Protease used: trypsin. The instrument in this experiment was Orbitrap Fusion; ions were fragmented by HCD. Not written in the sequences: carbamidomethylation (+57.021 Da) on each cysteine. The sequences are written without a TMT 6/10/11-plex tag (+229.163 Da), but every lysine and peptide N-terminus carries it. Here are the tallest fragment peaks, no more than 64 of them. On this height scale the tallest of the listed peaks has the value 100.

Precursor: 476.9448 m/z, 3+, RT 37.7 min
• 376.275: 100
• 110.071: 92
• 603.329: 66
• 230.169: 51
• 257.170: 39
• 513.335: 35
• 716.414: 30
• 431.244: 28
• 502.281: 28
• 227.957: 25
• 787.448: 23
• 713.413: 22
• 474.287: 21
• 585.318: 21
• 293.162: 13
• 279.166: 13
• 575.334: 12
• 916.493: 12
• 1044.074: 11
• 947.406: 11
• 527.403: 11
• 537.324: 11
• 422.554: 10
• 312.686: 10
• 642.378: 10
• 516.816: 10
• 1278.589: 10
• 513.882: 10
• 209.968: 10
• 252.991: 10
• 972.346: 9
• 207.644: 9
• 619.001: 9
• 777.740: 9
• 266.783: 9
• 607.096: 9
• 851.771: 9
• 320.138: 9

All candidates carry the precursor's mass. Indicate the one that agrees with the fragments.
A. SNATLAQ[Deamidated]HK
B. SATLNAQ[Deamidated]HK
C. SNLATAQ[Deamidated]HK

A, sequence SNATLAQ[Deamidated]HK.

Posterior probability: 0.99
Fragment assignments:
- y1, 376.275
- y2, 513.335
- y2++, 257.170
- y3, 642.378
- y4, 713.413
- b2, 431.244
- b3, 502.281
- b4, 603.329
- b5, 716.414
- b6, 787.448
- b7, 916.493
- b4-H2O, 585.318
- a3, 474.287
- a4, 575.334
- imm. H, 110.071
- cleaved tag, 230.169